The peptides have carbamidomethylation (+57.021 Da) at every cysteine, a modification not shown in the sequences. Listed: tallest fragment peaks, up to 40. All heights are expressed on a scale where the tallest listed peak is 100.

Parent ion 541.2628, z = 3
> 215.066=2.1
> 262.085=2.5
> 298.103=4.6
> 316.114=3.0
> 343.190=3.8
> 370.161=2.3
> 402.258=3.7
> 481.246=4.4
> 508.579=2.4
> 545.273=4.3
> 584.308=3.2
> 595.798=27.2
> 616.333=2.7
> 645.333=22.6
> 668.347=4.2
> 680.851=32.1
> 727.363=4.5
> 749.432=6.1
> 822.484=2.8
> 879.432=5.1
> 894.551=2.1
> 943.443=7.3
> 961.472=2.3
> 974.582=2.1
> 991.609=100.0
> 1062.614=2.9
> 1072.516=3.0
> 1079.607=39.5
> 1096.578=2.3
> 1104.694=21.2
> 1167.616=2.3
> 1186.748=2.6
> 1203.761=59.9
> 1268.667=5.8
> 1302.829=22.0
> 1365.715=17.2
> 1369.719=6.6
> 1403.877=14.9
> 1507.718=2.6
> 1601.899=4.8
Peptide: NM(+15.99)AVTQFEPADARR
ID confidence: 99%
Modified residues: oxidation on M2
Calculated mass: 1620.7678 Da
Explained intensity: 24%
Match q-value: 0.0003
From protein: Aminopeptidase (LOC112296078, A9TQY2)
Residues: 163-176
Protein's organism: Physcomitrium patens
Precursor neutral mass: 1620.767 Da
Annotated peaks:
  680.85 y12^2
  595.80 y10^2
  645.33 y11^2
  481.25 y8^2
  545.27 y9^2
  668.35 y6-17
  343.19 y6^2
  402.26 y3
  1072.52 y9-17
  1507.72 y13
  262.09 b2

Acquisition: Sample: Physcomitrium patens. The digest was prepared with trypsin. Mass spectrometer: LTQ Orbitrap Velos.